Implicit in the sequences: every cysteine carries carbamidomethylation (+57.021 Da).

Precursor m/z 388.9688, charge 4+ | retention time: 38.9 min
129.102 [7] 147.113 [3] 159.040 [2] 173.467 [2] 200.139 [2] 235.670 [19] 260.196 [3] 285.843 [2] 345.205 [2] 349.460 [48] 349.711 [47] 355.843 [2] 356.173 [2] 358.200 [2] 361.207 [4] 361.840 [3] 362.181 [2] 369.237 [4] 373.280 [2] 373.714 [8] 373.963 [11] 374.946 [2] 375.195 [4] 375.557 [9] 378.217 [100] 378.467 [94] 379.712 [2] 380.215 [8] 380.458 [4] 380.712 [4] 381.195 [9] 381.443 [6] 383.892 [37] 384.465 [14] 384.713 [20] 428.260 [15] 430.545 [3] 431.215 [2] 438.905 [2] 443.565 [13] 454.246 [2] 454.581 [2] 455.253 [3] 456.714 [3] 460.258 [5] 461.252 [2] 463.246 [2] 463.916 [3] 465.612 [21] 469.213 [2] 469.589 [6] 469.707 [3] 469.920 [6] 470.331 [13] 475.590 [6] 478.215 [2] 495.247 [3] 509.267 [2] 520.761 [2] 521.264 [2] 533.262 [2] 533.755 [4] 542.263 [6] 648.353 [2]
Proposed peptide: (+43.01)-DGKKPEPCKPILK (very low, 25%); else DGK(+43.01)KPEPCKPILK (very low, 25%); else DGKK(+43.01)PEPCKPILK (very low, 20%); else DGKKPEPCK(+43.01)PILK (very low, 10%)
Positional isomers that this scan does not fully resolve.
Measured neutral mass: 1551.846 Da
Annotation (top candidate):
- y1-H2O, 129.102
- y1, 147.113
- b1, 159.040
- y4++, 235.670
- y2, 260.196
- y7+++, 285.843
- y12++++, 349.460
- y12++++ 13C, 349.711
- y9+++, 361.207
- y3, 373.280
- p-H2O++++, 384.465
- p-NH3++++, 384.713
- y7++, 428.260
- y12+++, 465.612
- b8-H2O++, 469.213
- b12+++, 469.589
- b8-NH3++, 469.707
- b12+++ 13C, 469.920
- y4, 470.331
- b8++, 478.215
- b9-H2O++, 533.262
- b9-NH3++, 533.755
- b9++, 542.263

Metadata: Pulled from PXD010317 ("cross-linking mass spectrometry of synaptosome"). This sample is of Mus musculus origin. Sample conditions: run type: fraction series; strain: C57BL/6; material: hippocampus; extract: synaptosome fraction; treatment: DSSO cross-linking; fraction: SCX fraction 19. The digesting enzyme was trypsin. The fragmentation method was CID, and the measurements were made on LTQ Orbitrap Elite.